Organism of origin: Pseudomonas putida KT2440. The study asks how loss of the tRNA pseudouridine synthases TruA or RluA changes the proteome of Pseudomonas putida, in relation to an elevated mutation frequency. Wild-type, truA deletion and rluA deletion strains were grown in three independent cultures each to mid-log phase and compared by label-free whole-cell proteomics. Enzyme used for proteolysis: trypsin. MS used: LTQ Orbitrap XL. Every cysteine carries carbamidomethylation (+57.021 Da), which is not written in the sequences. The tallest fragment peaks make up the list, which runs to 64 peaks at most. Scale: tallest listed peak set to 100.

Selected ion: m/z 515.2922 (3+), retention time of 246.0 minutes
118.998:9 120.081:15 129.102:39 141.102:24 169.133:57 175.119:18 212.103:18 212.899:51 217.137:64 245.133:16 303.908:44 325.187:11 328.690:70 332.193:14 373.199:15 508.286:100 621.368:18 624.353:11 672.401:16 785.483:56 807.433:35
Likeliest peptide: LWPNLLGEIGIYR
Match probability: 90%
Competing matches: none
Elemental formula: C74H114N18O18
Calculated mass: 1542.8558 Da
Error: -0.7 ppm
Matched intensity: 28%
Protein match: Methionine biosynthesis protein MetW (metW, Q88CT2)
Protein positions: 187-199
Species: Pseudomonas putida
Labelled peaks:
  175.119 y1
  325.187 int. PNL
  508.286 y4
  621.368 y5
  624.353 b5
  807.433 y7